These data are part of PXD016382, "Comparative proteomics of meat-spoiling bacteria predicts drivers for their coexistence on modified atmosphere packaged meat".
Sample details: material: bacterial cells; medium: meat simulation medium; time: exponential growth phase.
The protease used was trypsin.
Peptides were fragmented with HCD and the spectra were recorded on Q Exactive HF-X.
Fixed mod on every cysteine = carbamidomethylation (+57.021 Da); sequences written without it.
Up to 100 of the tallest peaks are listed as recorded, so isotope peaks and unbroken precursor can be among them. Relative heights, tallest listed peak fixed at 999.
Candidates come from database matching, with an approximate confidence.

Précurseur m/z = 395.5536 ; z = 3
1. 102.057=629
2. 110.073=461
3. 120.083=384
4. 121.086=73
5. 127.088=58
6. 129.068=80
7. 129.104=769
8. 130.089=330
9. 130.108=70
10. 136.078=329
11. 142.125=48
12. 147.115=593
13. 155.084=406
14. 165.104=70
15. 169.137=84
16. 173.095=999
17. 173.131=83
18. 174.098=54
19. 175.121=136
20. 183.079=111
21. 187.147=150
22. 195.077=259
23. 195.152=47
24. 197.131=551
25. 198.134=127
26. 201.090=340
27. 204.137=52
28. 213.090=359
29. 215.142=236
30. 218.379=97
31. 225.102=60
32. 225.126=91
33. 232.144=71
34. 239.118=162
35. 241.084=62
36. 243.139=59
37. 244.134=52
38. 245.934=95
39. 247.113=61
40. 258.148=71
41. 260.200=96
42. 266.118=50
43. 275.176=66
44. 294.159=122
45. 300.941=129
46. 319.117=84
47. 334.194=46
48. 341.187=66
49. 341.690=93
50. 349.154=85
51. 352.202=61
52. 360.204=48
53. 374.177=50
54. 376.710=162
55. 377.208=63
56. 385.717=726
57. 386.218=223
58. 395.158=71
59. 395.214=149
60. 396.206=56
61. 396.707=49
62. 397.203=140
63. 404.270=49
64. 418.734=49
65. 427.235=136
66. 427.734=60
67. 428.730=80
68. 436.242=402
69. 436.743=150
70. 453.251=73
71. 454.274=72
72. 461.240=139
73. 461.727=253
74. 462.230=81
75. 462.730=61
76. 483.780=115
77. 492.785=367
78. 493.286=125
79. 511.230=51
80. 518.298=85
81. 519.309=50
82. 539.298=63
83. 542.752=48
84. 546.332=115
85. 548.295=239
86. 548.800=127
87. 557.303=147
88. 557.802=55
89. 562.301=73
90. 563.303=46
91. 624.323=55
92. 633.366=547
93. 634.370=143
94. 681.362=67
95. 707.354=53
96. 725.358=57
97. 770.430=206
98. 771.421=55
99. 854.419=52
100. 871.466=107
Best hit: AELTHSANTLK
Match confidence: very high, 99%
Mods: none | Chemical formula: C50H85N15O18 | Calculated monoisotopic mass: 1183.6197 Da | Mass error: +16.2 ppm | Matched intensity: 63% | Bond coverage: 8 of 10 | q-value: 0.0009 | Protein match: L-lactate dehydrogenase (ldhL, A0A2X0QLU9) | Measured neutral mass: 1183.639 Da
Assigned peaks:
- y1 +K, 147.12
- y2 +L, 260.20
- y5 +ANT, 546.33
- y6 +S, 633.37
- y7 +H, 770.43
- y7²⁺, 385.72
- y8²⁺ +T, 436.24
- y9²⁺ +L, 492.79
- y10²⁺ +E, 557.30
- b2 +AE, 201.09
- y1-H2O, 129.10
- y1-NH3, 130.09
- y7-H2O²⁺, 376.71
- y8-H2O²⁺, 427.24
- y9-H2O²⁺, 483.78
- y10-H2O²⁺, 548.30
- b2-H2O, 183.08
- a2, 173.10
- internal LT-CO, 187.15
- internal LT-H2O, 197.13
- internal LT, 215.14
- internal HS, 225.10
- internal EL-H2O, 225.13
- internal TH, 239.12
- internal EL, 243.14
- internal LTH-H2O, 334.19
- internal LTH, 352.20
- immonium E, 102.06
- immonium H, 110.07
- y1-H2O M+1, 130.11
- a2 M+1, 174.10
- internal LT-H2O M+1, 198.13
- y7-H2O²⁺ M+1, 377.21
- y7²⁺ M+1, 386.22
- y8-H2O²⁺ M+1, 427.73
- y8²⁺ M+1, 436.74
- y9²⁺ M+1, 493.29
- y10-H2O²⁺ M+1, 548.80
- y10²⁺ M+1, 557.80
- y6 M+1, 634.37